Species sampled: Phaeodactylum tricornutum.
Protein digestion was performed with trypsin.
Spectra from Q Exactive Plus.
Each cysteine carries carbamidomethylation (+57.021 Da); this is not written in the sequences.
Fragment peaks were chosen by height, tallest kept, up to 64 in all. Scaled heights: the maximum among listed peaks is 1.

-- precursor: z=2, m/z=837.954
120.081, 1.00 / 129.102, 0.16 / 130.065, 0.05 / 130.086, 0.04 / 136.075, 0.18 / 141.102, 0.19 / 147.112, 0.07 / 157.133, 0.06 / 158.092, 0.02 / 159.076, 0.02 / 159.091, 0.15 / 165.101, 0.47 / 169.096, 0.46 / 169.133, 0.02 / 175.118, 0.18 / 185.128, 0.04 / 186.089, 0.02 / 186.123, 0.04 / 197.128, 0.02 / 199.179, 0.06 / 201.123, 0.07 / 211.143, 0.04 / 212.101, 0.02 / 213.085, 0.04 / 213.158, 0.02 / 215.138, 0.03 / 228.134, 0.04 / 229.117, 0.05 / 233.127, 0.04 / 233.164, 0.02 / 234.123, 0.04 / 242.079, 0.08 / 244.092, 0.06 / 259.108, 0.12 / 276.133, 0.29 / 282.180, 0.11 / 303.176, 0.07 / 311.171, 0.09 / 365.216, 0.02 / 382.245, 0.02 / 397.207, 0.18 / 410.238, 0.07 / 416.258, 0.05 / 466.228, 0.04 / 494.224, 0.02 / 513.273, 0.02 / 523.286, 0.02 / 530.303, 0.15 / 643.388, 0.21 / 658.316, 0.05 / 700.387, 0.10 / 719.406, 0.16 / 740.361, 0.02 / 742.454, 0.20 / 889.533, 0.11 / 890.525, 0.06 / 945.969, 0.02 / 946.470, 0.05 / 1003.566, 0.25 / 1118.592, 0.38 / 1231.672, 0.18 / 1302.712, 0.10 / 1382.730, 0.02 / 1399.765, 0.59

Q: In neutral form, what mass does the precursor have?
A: In daltons, 1673.893, from (m/z − 1.00728) × 2.

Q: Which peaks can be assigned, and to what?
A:
| m/z | ion |
|---|---|
| 120.081 | Imm-F |
| 141.102 | internal PA-CO |
| 157.133 | internal AI-CO |
| 158.092 | y1-NH3 |
| 169.096 | internal PA |
| 175.118 | y1 |
| 185.128 | internal AI |
| 201.123 | internal ID-CO |
| 213.158 | internal VL |
| 228.134 | internal LN |
| 229.117 | internal ID |
| 259.108 | b2-NH3 |
| 276.133 | b2 |
| 282.180 | internal PAI |
| 303.176 | y2 |
| 397.207 | internal PAID |
| 410.238 | internal QPAI |
| 416.258 | y3 |
| 513.273 | y4-NH3 |
| 530.303 | y4 |
| 643.388 | y5 |
| 658.316 | internal PAIDNF |
| 700.387 | y12++ |
| 742.454 | y6 |
| 1003.566 | y8 |
| 1118.592 | y9 |
| 1231.672 | y10 |
| 1302.712 | y11 |
| 1382.730 | y12-NH3 |
| 1399.765 | y12 |

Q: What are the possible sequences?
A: {"FQPAIDNFVLNLQR": "near certain"}

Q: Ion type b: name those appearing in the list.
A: b2.

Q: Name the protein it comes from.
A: Proline dehydrogenase (PTTT1_LOCUS7017, A0A8J9RZQ4), residues 300 to 313.